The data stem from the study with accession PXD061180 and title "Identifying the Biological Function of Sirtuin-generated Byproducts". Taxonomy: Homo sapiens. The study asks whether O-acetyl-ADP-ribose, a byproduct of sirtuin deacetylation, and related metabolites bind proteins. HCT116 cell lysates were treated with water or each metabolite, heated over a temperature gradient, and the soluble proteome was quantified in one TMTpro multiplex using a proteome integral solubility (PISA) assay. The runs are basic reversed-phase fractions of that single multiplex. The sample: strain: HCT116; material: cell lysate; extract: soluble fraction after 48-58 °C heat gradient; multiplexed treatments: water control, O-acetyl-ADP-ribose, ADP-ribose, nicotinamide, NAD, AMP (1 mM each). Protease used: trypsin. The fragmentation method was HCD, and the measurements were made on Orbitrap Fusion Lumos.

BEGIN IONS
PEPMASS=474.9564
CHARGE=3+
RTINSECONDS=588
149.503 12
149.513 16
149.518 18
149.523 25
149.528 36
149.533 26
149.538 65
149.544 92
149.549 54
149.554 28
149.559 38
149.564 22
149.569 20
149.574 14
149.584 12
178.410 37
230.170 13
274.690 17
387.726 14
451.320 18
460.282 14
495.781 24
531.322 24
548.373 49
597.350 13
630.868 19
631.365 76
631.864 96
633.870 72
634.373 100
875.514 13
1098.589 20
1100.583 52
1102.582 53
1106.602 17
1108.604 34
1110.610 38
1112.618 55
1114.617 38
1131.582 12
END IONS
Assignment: [TMTpro]-SRPETPK[TMTpro] - 90%
Cleavages seen: 4 of 6
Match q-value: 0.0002
From protein: Nipped-B-like protein (NIPBL, Q6KC79)
Organism: Homo sapiens
Precursor neutral mass: 1421.847 Da
Ions assigned: y2 2+ = 274.69, b4 2+ = 387.73, y1 = 451.32, b2-NH3 = 531.32, y2 = 548.37, y5 = 875.51